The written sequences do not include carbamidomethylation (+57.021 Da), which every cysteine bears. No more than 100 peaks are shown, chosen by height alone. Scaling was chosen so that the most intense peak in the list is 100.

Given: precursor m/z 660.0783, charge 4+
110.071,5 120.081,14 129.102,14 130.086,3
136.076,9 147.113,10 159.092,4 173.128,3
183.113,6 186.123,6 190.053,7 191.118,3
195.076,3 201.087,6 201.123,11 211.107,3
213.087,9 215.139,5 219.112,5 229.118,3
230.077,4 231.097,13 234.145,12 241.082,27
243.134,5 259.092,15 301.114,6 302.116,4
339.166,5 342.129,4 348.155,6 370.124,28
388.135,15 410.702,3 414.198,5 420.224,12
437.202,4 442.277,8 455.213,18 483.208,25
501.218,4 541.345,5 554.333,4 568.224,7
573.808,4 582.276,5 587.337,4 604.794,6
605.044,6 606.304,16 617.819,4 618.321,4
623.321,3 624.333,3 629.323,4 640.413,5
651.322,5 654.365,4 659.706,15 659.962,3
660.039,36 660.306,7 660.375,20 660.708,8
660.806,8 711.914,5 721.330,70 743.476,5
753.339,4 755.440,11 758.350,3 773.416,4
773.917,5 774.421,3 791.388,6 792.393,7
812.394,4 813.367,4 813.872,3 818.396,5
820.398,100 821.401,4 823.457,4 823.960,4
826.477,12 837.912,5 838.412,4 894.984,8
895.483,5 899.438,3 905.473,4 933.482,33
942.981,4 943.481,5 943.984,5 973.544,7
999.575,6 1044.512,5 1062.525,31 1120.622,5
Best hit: GKPPDEEPIITHGFTM[+15.9949]TTDIFFK
Certainty: very likely
Alternative assignments: none
Modifications: oxidation on M16
Calculated monoisotopic mass: 2636.2832 Da
Precursor error: +0.3 ppm
Matched intensity: 9%
Bonds covered: 5 of 22
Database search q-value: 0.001
From protein: 1-phosphatidylinositol 4,5-bisphosphate phosphodiesterase beta-2 (PLCB2, Q00722)
Residues: 363-385
Observed mass: 2636.284 Da
Residues whose order the peaks leave open: G1-K2, P3-E7, P8-I9, I10-D19, I20-F22
Peaks accounted for: immonium H 110.071 | immonium F 120.081 | y1-H2O 129.102 | y1-NH3 130.086 | y1 147.113 | b2 186.123 | y4 554.333 | b7 753.339 | y14++ 837.912 | y14++ isotope 838.412 | y16++ 942.981 | y16++ isotope 943.481 | y16++ 2nd isotope 943.984
Probably mixed in: EEEIVDWWSK, 2+, precursor 660.81. Ions: y2 234.145 | b2 259.092 | b3 388.135 | y3 420.224 | b4 501.218 | y4 606.304 | y5 721.330 | y6 820.398 | y7 933.482 | y8 1062.525

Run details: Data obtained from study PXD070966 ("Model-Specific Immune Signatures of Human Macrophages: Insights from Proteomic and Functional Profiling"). The analysed material came from Homo sapiens. Sample conditions: material: PBMC-derived macrophages; treatment: IFN-gamma; dose: 10 ng/mL; time: 48 h; medium: RPMI-1640 with 5% human serum and M-CSF. Digestion protease: trypsin. Spectra were acquired by HCD fragmentation; the instrument was Orbitrap Exploris 480.